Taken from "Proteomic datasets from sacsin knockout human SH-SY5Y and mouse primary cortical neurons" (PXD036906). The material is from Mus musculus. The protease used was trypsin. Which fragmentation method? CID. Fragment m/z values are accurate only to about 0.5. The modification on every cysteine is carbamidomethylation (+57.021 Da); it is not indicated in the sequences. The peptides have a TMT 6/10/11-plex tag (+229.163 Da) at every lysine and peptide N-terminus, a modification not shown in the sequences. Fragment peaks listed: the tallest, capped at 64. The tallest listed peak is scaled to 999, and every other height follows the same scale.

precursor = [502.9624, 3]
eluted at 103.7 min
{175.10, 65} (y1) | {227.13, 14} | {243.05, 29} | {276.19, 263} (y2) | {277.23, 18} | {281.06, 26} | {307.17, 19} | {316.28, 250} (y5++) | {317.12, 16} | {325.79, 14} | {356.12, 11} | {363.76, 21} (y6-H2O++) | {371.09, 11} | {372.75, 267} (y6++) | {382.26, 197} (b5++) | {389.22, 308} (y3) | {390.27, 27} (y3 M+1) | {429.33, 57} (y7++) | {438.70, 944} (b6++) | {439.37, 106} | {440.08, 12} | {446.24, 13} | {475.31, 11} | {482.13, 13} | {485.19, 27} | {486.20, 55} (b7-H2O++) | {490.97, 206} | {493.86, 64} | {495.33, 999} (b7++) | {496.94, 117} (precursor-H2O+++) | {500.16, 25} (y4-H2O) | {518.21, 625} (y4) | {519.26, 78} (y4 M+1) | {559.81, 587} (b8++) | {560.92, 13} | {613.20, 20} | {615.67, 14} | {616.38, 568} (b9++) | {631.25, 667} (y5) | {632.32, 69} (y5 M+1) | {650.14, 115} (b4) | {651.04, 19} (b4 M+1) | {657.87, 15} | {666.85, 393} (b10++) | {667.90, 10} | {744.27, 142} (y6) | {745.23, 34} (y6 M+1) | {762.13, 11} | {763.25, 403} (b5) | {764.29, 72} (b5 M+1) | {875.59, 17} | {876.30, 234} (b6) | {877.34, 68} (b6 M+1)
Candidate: SFDALLIELTR (99%)
Mods: only the fixed ones
Calculated mass: 1505.8656 Da
Error: -0.2 ppm
Explained intensity: 92%
Backbone bonds with an ion: 7 of 10
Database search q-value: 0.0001
Organism: Mus musculus
Observed mass: 1505.865 Da
Residues the ladder does not order: S1-A4